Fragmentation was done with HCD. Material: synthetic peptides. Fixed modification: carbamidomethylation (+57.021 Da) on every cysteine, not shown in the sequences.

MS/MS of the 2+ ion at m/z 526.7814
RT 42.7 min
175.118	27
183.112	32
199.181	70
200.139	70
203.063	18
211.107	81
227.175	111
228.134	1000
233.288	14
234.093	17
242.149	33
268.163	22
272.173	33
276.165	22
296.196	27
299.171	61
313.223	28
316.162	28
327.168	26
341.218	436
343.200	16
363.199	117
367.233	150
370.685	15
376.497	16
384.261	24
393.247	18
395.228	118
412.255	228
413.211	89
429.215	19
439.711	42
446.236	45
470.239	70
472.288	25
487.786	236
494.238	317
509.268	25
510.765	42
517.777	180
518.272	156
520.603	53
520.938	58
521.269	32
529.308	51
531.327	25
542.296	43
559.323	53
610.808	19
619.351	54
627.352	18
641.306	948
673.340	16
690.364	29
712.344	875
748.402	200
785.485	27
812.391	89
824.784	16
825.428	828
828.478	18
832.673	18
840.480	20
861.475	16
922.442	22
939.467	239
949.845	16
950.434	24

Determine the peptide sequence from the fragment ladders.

Converting the precursor at m/z 526.7814 (2+) to neutral mass gives 1051.548 Da.

The y ions, taken from the C-terminus, build up from water plus a proton (19.018):
y1 175.118: +156.100 = R
y2 276.165: +101.047 = T
y3 363.199: +87.034 = S
y4 494.238: +131.039 = M
y5 641.306: +147.068 = F
y6 712.344: +71.038 = A
y7 825.428: +113.084 = L/I
y8 939.467: +114.039 = N
Going from the last y ion to the whole peptide (MH+): 113.09 = L/I

Beginning at a proton (1.007), read the b ions from the N-terminus:
b2 228.134: +227.127 = perhaps A + R, or L/I + N, or Q + V (order unknown)
b3 341.218: +113.084 = L/I
b4 412.255: +71.037 = A
b5 559.323: +147.068 = F
b6 690.364: +131.041 = M
Difference between MH+ less water and the last b ion: 344.18 = a gap that this step does not resolve

Peptide matched to the spectrum: INLAFMSTR, computed mass 1051.548 Da. These steps cannot tell L from I.

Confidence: 99%
Peak labels: 228.134: b2 | 641.306: y5 | 712.344: y6 | 825.428: y7 | 341.218: b3 | 494.238: y4 | 939.467: y8 | 412.255: b4 | 517.777: p-H2O++ | 518.272: p-NH3++ | 395.228: b4-NH3 | 363.199: y3 | 211.107: b2-NH3 | 200.139: a2 | 470.239: y8++ | 299.171: internal NLA | 559.323: b5 | 446.236: internal NLAF | 542.296: b5-NH3 | 690.364: b6 | 313.223: a3 | 175.118: y1 | 531.327: a5 | 384.261: a4 | 276.165: y2 | 922.442: y8-NH3 | 673.340: b6-NH3